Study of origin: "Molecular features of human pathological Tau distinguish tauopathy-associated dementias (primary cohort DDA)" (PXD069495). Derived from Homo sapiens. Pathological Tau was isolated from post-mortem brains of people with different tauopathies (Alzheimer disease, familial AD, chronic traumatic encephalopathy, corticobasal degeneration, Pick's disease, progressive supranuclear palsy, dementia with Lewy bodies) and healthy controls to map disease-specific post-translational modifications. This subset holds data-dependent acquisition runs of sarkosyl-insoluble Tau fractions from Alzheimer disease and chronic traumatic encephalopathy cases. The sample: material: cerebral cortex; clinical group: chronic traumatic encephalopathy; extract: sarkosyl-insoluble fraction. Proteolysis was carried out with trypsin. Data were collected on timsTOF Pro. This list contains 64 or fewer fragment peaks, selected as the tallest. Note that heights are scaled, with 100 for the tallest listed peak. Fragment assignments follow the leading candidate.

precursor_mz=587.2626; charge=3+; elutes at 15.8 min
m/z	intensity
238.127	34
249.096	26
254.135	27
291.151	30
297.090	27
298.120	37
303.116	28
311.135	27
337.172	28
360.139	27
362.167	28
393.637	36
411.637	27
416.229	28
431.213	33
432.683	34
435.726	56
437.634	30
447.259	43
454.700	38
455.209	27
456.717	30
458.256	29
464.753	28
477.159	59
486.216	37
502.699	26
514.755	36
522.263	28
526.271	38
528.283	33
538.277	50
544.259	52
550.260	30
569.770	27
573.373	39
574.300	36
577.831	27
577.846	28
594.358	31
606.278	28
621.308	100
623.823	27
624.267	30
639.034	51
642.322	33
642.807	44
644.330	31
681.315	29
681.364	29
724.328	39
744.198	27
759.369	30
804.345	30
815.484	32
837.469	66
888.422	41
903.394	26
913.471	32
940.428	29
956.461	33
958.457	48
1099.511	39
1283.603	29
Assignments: 303.116 -> b_2, 447.259 -> y_4, 477.159 -> b_3, 514.755 -> y_9++, 550.260 -> y_10++, 621.308 -> y_5, 642.322 -> y_12++, 940.428 -> y_8-NH3, 1099.511 -> y_10, 1283.603 -> y_12
Leading candidate: C(+71.04)QC(+71.04)PSAAAQHC(+71.04)VNSK (prob. 90%)
Modifications: propionamide on C1, propionamide on C3 and propionamide on C11
Calculated monoisotopic mass: 1758.7600 Da
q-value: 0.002
Protein: Integrin beta-8 (ITGB8, P26012)
Protein's organism: Homo sapiens
Measured neutral mass: 1758.766 Da
Residues whose order the peaks leave open: C1-Q2, P4-S5, A7-H10, V12-K15